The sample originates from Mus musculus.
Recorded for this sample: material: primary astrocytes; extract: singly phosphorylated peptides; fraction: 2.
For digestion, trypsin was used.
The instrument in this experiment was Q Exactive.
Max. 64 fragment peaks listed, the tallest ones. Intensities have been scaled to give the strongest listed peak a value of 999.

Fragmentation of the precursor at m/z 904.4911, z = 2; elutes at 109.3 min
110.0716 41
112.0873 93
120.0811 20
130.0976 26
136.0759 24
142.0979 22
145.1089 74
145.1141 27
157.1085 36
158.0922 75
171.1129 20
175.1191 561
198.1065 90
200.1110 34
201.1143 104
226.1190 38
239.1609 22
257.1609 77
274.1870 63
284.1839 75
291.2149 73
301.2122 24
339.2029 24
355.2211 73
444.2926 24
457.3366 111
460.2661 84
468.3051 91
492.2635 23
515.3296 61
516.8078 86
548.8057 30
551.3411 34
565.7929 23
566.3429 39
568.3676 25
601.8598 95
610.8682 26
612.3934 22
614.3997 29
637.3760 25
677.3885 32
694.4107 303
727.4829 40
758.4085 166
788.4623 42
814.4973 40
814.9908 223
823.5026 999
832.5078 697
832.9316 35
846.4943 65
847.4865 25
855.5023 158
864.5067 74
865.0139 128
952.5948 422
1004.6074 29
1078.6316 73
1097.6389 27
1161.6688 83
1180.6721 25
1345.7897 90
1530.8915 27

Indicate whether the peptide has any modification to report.
The answer is yes: an iTRAQ 4-plex tag on the N-terminus, oxidation on M4 and phosphorylation on S6.

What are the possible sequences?
[iTRAQ4plex]-RALM[Oxidation]GS[Phospho]PQLVAAVVR
Chance of being right: 99%

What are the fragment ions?
112.0873 is imm(R-NH3); 145.1089 is cleaved tag; 157.1085 is y_1-H2O; 158.0922 is y_1-NH3; 175.1191 is y_1; 257.1609 is y_2-NH3; 274.1870 is y_2; 301.2122 is b_1; 339.2029 is internal PQL; 355.2211 is b_2-NH3; 444.2926 is y_4; 457.3366 is a_3; 468.3051 is b_3-NH3; 492.2635 is b_8-H3PO4^2+; 515.3296 is y_5; 548.8057 is b_9-H3PO4^2+; 568.3676 is b_4-CH4SO; 614.3997 is y_6; 727.4829 is y_7; 758.4085 is b_6-H3PO4; 855.5023 is parent-H3PO4^2+; 952.5948 is y_9; 1078.6316 is y_11-H3PO4

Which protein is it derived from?
Junction plakoglobin (Jup, Q02257), residues 177 to 191.

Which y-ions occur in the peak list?
y1, y2, y4, y5, y6, y7 and y9.